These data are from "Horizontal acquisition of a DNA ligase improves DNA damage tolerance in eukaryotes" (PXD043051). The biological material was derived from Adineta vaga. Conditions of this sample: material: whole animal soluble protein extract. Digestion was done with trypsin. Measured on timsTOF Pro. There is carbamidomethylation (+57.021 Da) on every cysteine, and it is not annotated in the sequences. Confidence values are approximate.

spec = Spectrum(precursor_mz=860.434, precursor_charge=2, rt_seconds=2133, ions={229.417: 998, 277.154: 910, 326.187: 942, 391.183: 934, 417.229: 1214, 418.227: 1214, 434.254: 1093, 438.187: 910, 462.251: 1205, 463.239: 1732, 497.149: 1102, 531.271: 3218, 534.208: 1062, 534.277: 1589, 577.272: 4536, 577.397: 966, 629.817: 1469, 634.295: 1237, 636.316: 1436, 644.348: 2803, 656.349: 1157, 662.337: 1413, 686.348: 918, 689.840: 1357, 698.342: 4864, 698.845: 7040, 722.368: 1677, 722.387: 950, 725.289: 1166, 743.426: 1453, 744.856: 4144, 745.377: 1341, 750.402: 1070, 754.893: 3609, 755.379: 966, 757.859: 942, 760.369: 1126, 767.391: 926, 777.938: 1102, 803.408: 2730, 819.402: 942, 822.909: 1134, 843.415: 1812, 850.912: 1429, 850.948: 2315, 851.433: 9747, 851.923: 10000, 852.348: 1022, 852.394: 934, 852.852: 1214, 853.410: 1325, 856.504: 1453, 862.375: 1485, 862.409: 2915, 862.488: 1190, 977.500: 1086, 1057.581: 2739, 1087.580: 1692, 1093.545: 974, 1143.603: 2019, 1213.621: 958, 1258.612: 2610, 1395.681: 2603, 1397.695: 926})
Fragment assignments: 636.316 [y5]; 862.488 [y7]; 1143.603 [y10]; 1258.612 [y11]; 629.817 [y11^2+]; 1395.681 [y12]; 698.342 [y12^2+]; 754.893 [y13^2+]; 803.408 [y14^2+]; 462.251 [b4]; 577.272 [b5]; 634.295 [b6]; 689.840 [y12-17^2+]; 534.277 [b10-17^2+]; 434.254 [a4]; 851.433 [parent-18^2+]; 851.923 [parent-17^2+]; 698.845 [y12^2+ isotope]
ID: NPIHN(+0.98)GHSLLMQTTR
Reliability: confident
Mods: deamidation on N5 | Cleavages seen: 8 of 14 | Observed mass: 1718.853 Da